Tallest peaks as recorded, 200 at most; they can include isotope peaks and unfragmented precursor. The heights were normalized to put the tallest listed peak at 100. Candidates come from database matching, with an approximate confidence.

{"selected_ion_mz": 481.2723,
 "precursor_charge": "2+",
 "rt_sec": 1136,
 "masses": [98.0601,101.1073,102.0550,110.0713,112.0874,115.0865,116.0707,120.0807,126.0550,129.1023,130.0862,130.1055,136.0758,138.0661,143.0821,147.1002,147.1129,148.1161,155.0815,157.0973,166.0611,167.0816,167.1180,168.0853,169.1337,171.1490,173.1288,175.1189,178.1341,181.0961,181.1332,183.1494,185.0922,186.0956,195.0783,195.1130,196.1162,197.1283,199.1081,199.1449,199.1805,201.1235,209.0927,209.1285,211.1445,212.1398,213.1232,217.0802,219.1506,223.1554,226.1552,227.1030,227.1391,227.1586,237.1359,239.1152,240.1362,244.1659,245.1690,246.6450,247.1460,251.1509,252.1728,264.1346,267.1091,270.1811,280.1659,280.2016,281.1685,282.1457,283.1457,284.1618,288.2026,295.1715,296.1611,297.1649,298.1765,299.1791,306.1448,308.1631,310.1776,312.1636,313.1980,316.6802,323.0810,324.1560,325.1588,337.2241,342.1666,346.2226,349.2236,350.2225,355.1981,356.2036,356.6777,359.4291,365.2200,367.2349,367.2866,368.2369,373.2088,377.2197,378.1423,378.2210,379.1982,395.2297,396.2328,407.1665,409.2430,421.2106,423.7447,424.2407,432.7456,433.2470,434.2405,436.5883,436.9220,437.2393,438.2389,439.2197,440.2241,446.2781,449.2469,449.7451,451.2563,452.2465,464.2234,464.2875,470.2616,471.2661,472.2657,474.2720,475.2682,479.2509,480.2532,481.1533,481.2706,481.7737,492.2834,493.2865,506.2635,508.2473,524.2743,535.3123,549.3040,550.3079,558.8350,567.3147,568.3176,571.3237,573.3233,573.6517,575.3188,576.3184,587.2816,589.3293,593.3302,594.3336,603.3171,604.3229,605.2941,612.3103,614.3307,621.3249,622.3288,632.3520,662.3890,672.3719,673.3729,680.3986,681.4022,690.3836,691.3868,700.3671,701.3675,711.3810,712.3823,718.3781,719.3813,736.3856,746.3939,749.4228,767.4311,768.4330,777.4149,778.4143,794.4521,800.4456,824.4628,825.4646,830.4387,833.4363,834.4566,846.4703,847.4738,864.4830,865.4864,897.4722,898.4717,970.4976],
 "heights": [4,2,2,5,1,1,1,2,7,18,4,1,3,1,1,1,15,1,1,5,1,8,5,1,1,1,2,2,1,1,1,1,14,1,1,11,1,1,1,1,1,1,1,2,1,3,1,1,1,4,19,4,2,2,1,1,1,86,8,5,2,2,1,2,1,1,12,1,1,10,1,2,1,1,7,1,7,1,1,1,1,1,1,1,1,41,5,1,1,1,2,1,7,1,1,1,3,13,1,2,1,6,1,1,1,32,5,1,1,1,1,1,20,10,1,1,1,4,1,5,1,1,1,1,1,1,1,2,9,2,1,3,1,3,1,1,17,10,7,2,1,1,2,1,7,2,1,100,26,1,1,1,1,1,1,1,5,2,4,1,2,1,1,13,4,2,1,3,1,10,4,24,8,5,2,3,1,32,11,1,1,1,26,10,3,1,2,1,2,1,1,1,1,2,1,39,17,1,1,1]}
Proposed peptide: PPSLPPEPK
Match probability: 0.99
Mods: none | Theoretical neutral mass: 960.5280 Da | Error: +2.1 ppm | Backbone bonds with an ion: 8 of 8 | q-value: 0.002 | Source protein: Bromodomain-containing protein 4 (BRD4, O60885) | Observed mass: 960.530 Da | Peptide ends: one end was not made by the enzyme
Peak labels:
y5: 567.3147
y2: 244.1659
int PPE: 324.1560
y8: 864.4830
b7: 718.3781
b4: 395.2297
y7: 767.4311
y5 13C: 568.3176
a7: 690.3836
y8^2: 432.7456
y2-H2O: 226.1552
y1-H2O: 129.1023
y8 13C: 865.4864
parent^2: 481.2706
y1: 147.1129
int PS: 185.0922
int PSLPPE: 621.3249
a4: 367.2349
int PSL-H2O: 280.1659
b7 13C: 719.3813
b2: 195.1130
y6: 680.3986
parent^2 13C: 481.7737
y8^2 13C: 433.2470
b3: 282.1457
y7 13C: 768.4330
y4: 470.2616
a7 13C: 691.3868
y2 13C: 245.1690
int PS-H2O: 167.0816
int PSL: 298.1765
b5: 492.2834
y5-H2O: 549.3040
y3-H2O: 355.1981
b4-H2O: 377.2197
int PS-CO: 157.0973
b7-H2O: 700.3671
int PPE 13C: 325.1588
a2: 167.1180
b4 13C: 396.2328
y1-NH3: 130.0862
int PSLPPE 13C: 622.3288
int PE: 227.1030
y6 13C: 681.4022
int LPPE: 437.2393
b5-H2O: 474.2720
a4 13C: 368.2369
b7-H2O 13C: 701.3675
y5^2: 284.1618
int SL-CO: 173.1288
Imm-K: 101.1073
y8-H2O: 846.4703
b3-H2O: 264.1346
a5: 464.2875
y4 13C: 471.2661
y2-NH3: 227.1391
b5 13C: 493.2865
Imm-E: 102.0550
y2-H2O 13C: 227.1586
y5-H2O 13C: 550.3079
y6-H2O: 662.3890
int LPPE 13C: 438.2389
int PSL 13C: 299.1791
y7-H2O: 749.4228
int SL: 201.1235
y3: 373.2088
int LP: 211.1445
int PPEP: 421.2106
y8-H2O^2: 423.7447
int PPE-H2O: 306.1448
int PSL-H2O 13C: 281.1685
int PE-CO: 199.1081
int LP-CO: 183.1494
y3-H2O 13C: 356.2036
y1-H2O 13C: 130.1055
y4-H2O: 452.2465
int PE-H2O: 209.0927
int PS 13C: 186.0956
y8-H2O 13C: 847.4738
b6: 589.3293
b2 13C: 196.1162
b6-H2O: 571.3237
b4-H2O 13C: 378.2210
int PS-H2O 13C: 168.0853
y1 13C: 148.1161

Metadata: This one is from Homo sapiens. The digest was prepared with trypsin. Mass spectrometer Orbitrap Fusion Lumos, fragmentation HCD.